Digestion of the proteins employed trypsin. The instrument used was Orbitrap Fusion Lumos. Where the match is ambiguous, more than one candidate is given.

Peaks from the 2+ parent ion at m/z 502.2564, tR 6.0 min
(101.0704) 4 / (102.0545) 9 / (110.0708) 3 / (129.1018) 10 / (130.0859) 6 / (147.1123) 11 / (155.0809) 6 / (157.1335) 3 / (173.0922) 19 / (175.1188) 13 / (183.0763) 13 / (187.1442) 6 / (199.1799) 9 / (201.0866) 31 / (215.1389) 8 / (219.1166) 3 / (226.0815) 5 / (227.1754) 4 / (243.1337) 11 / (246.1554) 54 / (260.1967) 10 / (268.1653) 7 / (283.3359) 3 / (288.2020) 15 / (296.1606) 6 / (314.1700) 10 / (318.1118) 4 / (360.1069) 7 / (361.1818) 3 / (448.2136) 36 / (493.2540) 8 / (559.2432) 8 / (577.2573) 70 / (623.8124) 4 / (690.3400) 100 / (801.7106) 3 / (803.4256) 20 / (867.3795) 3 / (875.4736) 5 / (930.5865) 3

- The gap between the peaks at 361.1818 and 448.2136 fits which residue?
  Subtraction gives 87.0318, which matches the residue mass of serine (S) (87.0320).

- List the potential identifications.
  EAILESDAR
Chance of being right: 0.99
Close rivals: none found

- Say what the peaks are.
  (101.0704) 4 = unassigned / (102.0545) 9 = a1 / (110.0708) 3 = unassigned / (129.1018) 10 = unassigned / (130.0859) 6 = unassigned / (147.1123) 11 = unassigned / (155.0809) 6 = unassigned / (157.1335) 3 = unassigned / (173.0922) 19 = a2 / (175.1188) 13 = y1 / (183.0763) 13 = b2-H2O / (187.1442) 6 = unassigned / (199.1799) 9 = IL-CO internal / (201.0866) 31 = b2 / (215.1389) 8 = LE-CO internal / (219.1166) 3 = unassigned / (226.0815) 5 = unassigned / (227.1754) 4 = IL internal / (243.1337) 11 = LE internal / (246.1554) 54 = y2 / (260.1967) 10 = unassigned / (268.1653) 7 = unassigned / (283.3359) 3 = unassigned / (288.2020) 15 = unassigned / (296.1606) 6 = b3-H2O / (314.1700) 10 = b3 / (318.1118) 4 = unassigned / (360.1069) 7 = unassigned / (361.1818) 3 = y3 / (448.2136) 36 = y4 / (493.2540) 8 = p-H2O++ / (559.2432) 8 = y5-H2O / (577.2573) 70 = y5 / (623.8124) 4 = unassigned / (690.3400) 100 = y6 / (801.7106) 3 = unassigned / (803.4256) 20 = y7 / (867.3795) 3 = unassigned / (875.4736) 5 = unassigned / (930.5865) 3 = unassigned

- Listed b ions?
  b2 and b3.

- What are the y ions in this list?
  y1, y2, y3, y4, y5, y6 and y7.

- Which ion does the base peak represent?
  The annotation at m/z 690.3400 is y6, which stands for the last 6 residues (LESDAR), charge 1+.